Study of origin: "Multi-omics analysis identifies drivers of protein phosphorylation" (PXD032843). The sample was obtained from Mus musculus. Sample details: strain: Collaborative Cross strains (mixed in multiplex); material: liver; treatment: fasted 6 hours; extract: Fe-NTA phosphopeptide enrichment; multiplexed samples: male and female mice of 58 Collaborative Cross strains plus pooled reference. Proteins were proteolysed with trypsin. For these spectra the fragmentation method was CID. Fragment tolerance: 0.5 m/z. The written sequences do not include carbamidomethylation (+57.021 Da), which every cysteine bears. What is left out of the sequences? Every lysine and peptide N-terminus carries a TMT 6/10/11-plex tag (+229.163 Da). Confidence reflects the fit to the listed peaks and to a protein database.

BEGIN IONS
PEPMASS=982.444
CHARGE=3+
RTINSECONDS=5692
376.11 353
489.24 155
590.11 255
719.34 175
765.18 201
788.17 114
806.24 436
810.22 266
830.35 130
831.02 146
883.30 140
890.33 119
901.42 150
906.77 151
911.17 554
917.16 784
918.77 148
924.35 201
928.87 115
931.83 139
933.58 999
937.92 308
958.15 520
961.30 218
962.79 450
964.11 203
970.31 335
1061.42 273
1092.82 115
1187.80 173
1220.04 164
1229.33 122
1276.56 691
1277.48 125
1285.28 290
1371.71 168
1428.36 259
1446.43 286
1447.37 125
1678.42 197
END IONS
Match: SES(ph)QCDEDSVTMSSSSLSETLK (confidence 50%) or S(ph)ESQCDEDSVTMSSSSLSETLK (confidence 20%) or SESQCDEDSVTMSS(ph)SSLSETLK (confidence 5%)
Peaks accounted for (best match):
| m/z | ion |
|---|---|
| 376.11 | y1 |
| 489.24 | y2 |
| 590.11 | y3 |
| 719.34 | y4 |
| 765.18 | b11-H2O^2 |
| 788.17 | y5-H2O |
| 806.24 | y5 |
| 883.30 | b13^2 or b5-H2O |
| 961.30 | b15-H2O^2 |
| 970.31 | b15^2 |
| 1061.42 | b17-H2O^2 |
| 1220.04 | b20-H2O^2 |
| 1229.33 | b20^2 |
| 1276.56 | b21-H2O^2 |
| 1285.28 | b21^2 |
| 1428.36 | b10-H2O |
| 1446.43 | b10 |
| 1447.37 | b10+i |
| 1678.42 | b12 |